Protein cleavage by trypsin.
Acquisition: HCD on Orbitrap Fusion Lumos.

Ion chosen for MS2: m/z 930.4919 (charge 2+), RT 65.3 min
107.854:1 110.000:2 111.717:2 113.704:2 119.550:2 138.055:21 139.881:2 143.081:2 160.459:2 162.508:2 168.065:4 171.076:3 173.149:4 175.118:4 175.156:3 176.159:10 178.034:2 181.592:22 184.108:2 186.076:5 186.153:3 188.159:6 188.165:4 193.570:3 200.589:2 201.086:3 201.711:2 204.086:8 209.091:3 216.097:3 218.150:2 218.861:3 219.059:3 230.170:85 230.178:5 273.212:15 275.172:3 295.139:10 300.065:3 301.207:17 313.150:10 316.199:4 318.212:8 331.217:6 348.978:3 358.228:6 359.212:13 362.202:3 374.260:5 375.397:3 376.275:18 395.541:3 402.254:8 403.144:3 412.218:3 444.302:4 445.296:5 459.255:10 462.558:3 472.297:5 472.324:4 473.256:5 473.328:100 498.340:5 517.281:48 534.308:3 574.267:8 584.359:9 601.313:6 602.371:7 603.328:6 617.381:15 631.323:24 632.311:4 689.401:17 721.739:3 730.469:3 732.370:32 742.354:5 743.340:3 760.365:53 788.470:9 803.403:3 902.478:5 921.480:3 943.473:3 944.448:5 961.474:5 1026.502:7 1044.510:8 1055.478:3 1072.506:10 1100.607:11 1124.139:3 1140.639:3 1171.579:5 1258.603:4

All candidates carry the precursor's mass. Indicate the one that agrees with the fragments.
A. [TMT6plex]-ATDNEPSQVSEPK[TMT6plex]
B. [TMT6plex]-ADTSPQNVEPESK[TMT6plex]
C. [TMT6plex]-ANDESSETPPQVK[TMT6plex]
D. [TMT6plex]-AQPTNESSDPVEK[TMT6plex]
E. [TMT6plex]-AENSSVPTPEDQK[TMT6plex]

The answer is A. b and y ions with a match: 15 for A, 7 for B, 2 for C, 3 for D and 3 for E.

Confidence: high
Fragment matches: {"y1": 376.275, "y2": 473.328, "y3": 602.371, "y4": 689.401, "y5": 788.470, "y8": 1100.607, "b1": 301.207, "b2": 402.254, "b3": 517.281, "b4": 631.323, "b5": 760.365, "b7": 944.448, "b8": 1072.506, "b9": 1171.579, "b10": 1258.603, "y3-H2O": 584.359, "b5-H2O": 742.354, "b5-NH3": 743.340, "b8-NH3": 1055.478, "a1": 273.212, "a2": 374.260, "a4": 603.328, "a5": 732.370, "a8": 1044.510, "parent-H2O++": 921.480, "SQ internal": 216.097, "PSQ-H2O internal": 295.139, "PSQ internal": 313.150, "PSQV internal": 412.218, "intact tag": 230.170}